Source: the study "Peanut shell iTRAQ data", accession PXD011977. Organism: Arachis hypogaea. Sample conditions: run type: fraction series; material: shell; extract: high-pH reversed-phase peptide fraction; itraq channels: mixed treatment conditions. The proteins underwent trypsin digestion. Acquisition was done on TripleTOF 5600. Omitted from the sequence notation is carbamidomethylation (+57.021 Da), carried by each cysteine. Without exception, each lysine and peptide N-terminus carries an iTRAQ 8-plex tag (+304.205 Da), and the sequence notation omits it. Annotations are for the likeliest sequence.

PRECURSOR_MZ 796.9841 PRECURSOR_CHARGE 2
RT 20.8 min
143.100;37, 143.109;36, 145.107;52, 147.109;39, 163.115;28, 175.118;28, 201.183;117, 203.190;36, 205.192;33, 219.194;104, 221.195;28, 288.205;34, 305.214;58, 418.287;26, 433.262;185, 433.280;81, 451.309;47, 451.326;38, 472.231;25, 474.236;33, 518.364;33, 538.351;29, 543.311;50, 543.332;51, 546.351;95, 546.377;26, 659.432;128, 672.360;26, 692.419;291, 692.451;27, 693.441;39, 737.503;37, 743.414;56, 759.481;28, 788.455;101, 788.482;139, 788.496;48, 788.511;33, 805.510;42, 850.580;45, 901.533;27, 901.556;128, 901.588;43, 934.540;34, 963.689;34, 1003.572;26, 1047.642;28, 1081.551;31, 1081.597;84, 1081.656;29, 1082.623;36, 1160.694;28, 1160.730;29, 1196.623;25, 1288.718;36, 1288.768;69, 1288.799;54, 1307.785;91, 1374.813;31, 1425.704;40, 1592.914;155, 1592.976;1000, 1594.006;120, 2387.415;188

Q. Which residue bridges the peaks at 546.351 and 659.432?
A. The interval measures 113.081 and matches leucine or isoleucine (L/I), residue mass 113.084.

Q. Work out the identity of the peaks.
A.
305.214  whole tag
451.326  y1
518.364  a2
538.351  y2
546.351  b2
659.432  b3
692.419  y4
788.482  b4
805.510  y5
901.556  b5
934.540  y6
1047.642  y7
1160.730  y8
1592.976  precursor

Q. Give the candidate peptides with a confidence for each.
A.
* QLLEIPGSK: 99%